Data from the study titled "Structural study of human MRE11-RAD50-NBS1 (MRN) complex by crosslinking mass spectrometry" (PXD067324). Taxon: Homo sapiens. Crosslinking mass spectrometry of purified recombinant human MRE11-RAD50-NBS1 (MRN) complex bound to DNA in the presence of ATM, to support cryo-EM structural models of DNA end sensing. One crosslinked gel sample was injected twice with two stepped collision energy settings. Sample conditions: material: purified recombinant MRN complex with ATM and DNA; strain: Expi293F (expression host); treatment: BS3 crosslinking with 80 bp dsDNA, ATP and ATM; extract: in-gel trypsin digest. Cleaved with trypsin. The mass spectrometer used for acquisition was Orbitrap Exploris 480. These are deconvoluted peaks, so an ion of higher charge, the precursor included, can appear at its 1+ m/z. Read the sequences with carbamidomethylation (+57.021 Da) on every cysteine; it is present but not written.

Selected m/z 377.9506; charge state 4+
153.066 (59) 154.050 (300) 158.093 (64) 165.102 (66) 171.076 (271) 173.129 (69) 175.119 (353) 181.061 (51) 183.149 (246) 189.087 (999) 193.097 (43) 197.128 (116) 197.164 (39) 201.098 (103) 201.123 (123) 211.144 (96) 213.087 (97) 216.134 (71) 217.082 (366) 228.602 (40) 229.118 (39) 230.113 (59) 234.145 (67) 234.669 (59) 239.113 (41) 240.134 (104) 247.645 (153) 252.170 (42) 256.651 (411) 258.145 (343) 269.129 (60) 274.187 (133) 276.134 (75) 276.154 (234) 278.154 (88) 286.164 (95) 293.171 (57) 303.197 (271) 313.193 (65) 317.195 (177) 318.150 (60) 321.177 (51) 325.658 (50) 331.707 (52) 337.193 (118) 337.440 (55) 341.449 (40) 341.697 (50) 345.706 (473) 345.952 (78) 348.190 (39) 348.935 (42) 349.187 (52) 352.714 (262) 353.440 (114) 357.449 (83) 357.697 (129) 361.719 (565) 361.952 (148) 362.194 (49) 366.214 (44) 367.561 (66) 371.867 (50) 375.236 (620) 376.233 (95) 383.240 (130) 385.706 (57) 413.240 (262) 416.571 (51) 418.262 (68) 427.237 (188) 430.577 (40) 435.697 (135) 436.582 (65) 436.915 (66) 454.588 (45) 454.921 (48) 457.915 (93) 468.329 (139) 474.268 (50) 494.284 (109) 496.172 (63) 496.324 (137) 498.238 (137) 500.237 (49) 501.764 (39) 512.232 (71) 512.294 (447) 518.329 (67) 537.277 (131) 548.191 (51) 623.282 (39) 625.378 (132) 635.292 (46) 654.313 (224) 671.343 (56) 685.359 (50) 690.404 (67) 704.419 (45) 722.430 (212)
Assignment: M(+15.99)NM(+15.99)HKIPLHTVR
Probability correct: 98%
Next best: none
Molecular formula: C64H109N21O17S2 | Error: -1.2 ppm | Explained intensity: 30% | Cleavages seen: 10 of 11 | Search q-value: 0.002 | Protein: Double-strand break repair protein MRE11 (MRE11, P49959) | Protein's organism: Homo sapiens | Observed mass: 1507.773 Da | Residues the ladder does not order: H4-K5
Peaks accounted for: 175.119 = y1, 274.187 = y2, 375.236 = y3, 512.294 = y4, 256.651 = y4++, 625.378 = y5, 313.193 = y5++, 722.430 = y6, 361.719 = y6++, 418.262 = y7++, 367.561 = y9+++, 416.571 = y10+++, 454.588 = y11+++, 158.093 = y1-NH3, 494.284 = y4-H2O, 247.645 = y4-H2O++, 704.419 = y6-H2O, 352.714 = y6-H2O++, 361.952 = precursor-CH4SO++++, 454.921 = y11+++ isotope